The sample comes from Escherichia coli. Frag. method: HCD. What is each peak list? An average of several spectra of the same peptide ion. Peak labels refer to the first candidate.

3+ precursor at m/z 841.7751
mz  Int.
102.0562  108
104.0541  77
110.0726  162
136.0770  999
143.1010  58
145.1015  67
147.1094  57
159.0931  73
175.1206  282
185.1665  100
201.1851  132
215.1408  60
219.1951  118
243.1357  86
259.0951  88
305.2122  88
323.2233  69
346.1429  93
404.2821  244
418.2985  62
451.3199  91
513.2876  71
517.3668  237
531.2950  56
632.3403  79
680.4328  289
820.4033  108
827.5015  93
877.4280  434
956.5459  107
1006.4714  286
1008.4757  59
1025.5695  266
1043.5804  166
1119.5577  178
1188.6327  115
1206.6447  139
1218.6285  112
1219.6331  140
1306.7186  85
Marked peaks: 175.1206 y1 +R; 531.2950 y4 +NLE; 632.3403 y5 +T; 820.4033 y7 +GM; 877.4280 y8 +G; 1006.4714 y9 +E; 1119.5577 y10 +I; 1218.6285 y11 +V; 404.2821 b1 +(+304.21)-V; 517.3668 b2 +L; 680.4328 b3 +Y; 827.5015 b4 +F; 956.5459 b5 +E; 1043.5804 b6 +S; 1206.6447 b7 +Y; 513.2876 y4-H2O; 1025.5695 b6-H2O; 1188.6327 b7-H2O; 215.1408 int(IE-CO); 243.1357 int(IE); 102.0562 imm. E; 104.0541 imm. M; 136.0770 imm. Y; 305.2122 whole tag; 1219.6331 y11 iso1
What it could be:
1. (+304.21)-VLYFESYVVIEGGMTNLER, 99%
PTMs: an iTRAQ 8-plex tag on the N-terminus; Chemical formula: C108[13C]7H179N26[15N]O34S; Calculated mass: 2522.3034 Da; Bonds covered: 15 of 18; Source protein: DNA-directed RNA polymerase subunit beta' (rpoC, P0A8T7); Location: 138-156